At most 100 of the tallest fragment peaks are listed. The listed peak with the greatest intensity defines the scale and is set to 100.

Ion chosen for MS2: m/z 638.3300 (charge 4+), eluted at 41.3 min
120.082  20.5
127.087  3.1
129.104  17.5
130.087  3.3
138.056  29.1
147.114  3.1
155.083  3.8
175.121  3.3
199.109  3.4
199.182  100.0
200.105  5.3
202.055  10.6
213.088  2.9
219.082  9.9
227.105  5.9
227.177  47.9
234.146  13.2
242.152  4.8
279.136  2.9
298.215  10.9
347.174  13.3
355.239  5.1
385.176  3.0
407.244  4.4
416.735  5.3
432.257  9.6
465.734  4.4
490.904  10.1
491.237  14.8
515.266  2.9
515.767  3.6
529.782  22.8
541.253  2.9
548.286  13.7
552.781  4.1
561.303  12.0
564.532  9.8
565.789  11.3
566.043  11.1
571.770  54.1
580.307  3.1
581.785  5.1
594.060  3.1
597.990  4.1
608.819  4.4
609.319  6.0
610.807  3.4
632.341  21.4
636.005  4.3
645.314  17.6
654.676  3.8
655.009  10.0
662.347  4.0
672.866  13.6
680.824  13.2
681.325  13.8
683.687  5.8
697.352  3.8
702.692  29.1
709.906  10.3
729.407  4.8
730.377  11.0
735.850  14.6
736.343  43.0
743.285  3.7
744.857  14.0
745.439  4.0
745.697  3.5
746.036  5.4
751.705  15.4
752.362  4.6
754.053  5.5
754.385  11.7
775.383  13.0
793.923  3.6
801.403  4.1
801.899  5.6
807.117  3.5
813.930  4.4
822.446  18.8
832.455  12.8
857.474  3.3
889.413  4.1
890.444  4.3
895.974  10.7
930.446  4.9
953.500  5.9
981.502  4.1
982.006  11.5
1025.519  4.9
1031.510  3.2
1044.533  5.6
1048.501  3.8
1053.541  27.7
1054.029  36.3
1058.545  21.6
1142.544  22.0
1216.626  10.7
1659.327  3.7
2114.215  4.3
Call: LLAM(+15.99)GSGNFGEIKGTPESLAEKER
ID confidence: confident, 99%
Modified residues: oxidation on M4
Elemental formula: C109H180N30O38S
Theoretical neutral mass: 2549.2796 Da
Precursor error: +4.4 ppm
Matched intensity: 45%
Organism: Homo sapiens
Identified fragments:
y(1): 175.121
y(3): 432.257
y(4): 561.303
y(5): 632.341
y(7): 832.455
y(7)²⁺: 416.735
y(9): 1058.545
y(9)²⁺: 529.782
y(10)²⁺: 580.307
y(11): 1216.626
y(11)²⁺: 608.819
y(12)²⁺: 672.866
y(13)²⁺: 729.407
y(14)²⁺: 793.923
y(15)²⁺: 822.446
y(16)²⁺: 895.974
y(18)²⁺: 981.502
y(18)³⁺: 654.676
y(19)³⁺: 683.687
y(20)²⁺: 1053.541
y(20)³⁺: 702.692
y(21)³⁺: 751.705
y(22)³⁺: 775.383
y(22)⁴⁺: 581.785
b(2): 227.177
b(3): 298.215
y(15)-NH3²⁺: 813.930
y(20)-H2O²⁺: 1044.533
a(2): 199.182
int. TP: 199.109
int. AM(+15.99): 219.082
int. PE: 227.105
int. GTPE: 385.176
imm F: 120.082
y(11)²⁺ 13C: 609.319

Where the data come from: The material is from Homo sapiens. The digestion used trypsin. These are HCD spectra.